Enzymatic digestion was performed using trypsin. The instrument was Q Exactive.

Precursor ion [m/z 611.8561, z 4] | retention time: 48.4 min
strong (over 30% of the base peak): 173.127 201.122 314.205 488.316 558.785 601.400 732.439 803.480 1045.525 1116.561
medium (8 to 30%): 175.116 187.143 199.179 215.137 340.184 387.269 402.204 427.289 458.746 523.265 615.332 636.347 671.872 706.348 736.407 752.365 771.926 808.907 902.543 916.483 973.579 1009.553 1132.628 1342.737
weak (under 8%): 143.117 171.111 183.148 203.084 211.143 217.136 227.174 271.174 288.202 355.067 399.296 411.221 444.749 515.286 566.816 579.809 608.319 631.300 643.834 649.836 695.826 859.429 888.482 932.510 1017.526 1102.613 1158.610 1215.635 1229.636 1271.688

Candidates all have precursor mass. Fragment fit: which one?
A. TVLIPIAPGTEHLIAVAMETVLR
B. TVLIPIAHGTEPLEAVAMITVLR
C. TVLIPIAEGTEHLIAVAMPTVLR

The answer is B. Matched b and y ions by option: 9 for A, 18 for B and 8 for C.

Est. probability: 0.99
Annotated peaks:
175.116	y1
288.202	y2
387.269	y3
488.316	y4
601.400	y5
732.439	y6
803.480	y7
973.579	y9
1102.613	y10
1009.553	y19^2+
201.122	b2
314.205	b3
427.289	b4
902.543	b9
1132.628	b11
566.816	b11^2+
736.407	b14^2+
771.926	b15^2+
271.174	y2-NH3
173.127	a2
399.296	a4
143.117	internal AV-CO
171.111	internal AV
183.148	internal IP-CO
187.143	internal IT-CO
199.179	internal LI-CO
203.084	internal AM
211.143	internal IP
215.137	internal IT
227.174	internal LI
340.184	internal EPL
411.221	internal PLEA